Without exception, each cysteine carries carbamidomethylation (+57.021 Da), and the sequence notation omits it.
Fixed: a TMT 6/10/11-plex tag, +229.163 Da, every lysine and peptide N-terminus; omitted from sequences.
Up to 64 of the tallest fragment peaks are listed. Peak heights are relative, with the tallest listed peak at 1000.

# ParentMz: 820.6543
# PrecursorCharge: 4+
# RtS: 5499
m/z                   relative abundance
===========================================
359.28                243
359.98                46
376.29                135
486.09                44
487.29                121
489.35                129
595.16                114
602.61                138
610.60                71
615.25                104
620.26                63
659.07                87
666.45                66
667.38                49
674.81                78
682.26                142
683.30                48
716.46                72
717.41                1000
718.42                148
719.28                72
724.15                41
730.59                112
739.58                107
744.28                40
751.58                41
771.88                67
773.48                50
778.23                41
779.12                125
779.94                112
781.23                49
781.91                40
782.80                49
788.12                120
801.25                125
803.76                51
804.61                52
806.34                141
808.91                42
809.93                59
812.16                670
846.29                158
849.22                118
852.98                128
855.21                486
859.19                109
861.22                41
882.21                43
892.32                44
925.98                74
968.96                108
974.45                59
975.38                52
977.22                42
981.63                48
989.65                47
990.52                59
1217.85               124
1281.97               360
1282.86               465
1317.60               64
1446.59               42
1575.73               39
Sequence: FAFSPLS[+79.9663]EEEEEDEQKEPMLK
Reliability: strong
Other contenders: FAFS[+79.9663]PLSEEEEEDEQKEPMLK (very weak)
Molecular formula: C134[13C]12H227N27[15N]3O50PS
Calculated monoisotopic mass: 3278.5914 Da
Precursor error: -1.0 ppm
Intensity explained: 46%
Neutral mass: 3278.588 Da
Order not fixed by the main ion series: F1-F3, P5-L6, S7-E9, E11-E14
Peak labels (first sequence):
* 359.28 = y(4)++ or y(1)-NH3
* 376.29 = y(1)
* 489.35 = y(2)
* 595.16 = b(3)
* 602.61 = y(6)++
* 620.26 = y(3)
* 666.45 = y(7)++
* 674.81 = b(10)-H3PO4++
* 682.26 = b(4)
* 683.30 = b(4) isotope
* 717.41 = y(4)
* 718.42 = y(4) isotope
* 739.58 = b(11)-H3PO4++
* 779.12 = b(5) or b(11)-H2O++
* 803.76 = b(12)-H3PO4++
* 846.29 = y(5)
* 852.98 = y(10)++ or b(12)++
* 892.32 = b(6)
* 925.98 = b(14)-H3PO4++
* 1217.85 = b(16)++
* 1281.97 = b(17)++
* 1317.60 = b(9)
* 1446.59 = b(10)

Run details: The sample originates from Homo sapiens. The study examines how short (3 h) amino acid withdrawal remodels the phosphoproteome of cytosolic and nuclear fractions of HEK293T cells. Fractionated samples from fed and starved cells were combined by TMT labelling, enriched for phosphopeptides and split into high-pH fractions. Sample details: strain: HEK293T; material: cells; extract: phosphopeptide enrichment (Fe-NTA); fraction: 6. The peptides come from proteins digested with trypsin. The measurements used Orbitrap Fusion Lumos as the mass spectrometer and CID for fragmentation. Fragment m/z values are accurate only to about 0.5.